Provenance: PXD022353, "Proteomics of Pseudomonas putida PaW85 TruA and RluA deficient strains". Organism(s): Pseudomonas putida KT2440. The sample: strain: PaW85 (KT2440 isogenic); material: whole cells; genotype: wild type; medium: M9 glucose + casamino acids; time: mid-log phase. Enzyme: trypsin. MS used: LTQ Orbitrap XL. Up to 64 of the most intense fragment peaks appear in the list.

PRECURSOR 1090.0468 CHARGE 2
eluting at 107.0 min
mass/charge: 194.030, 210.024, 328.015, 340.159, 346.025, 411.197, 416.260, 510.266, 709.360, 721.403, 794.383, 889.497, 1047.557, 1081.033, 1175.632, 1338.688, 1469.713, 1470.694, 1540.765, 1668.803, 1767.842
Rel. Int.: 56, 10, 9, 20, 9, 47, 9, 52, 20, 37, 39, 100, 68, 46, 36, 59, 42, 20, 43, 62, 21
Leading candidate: NPQAVQAMYQGTPAPAHGLAR as its M+1 isotope
Match confidence: 0.90
Could also be: n/a
PTMs: none
Formula: C94H148N30O28S
Calculated mass: 2177.0800 Da
Backbone bonds with an ion: 11 of 20
Peak assignments:
416.260	y4
721.403	y7
889.497	y9
1047.557	y11
1175.632	y12
1338.688	y13
1469.713	y14
1540.765	y15
1668.803	y16
340.159	b3
411.197	b4
510.266	b5
709.360	b7
1081.033	prec-17^2+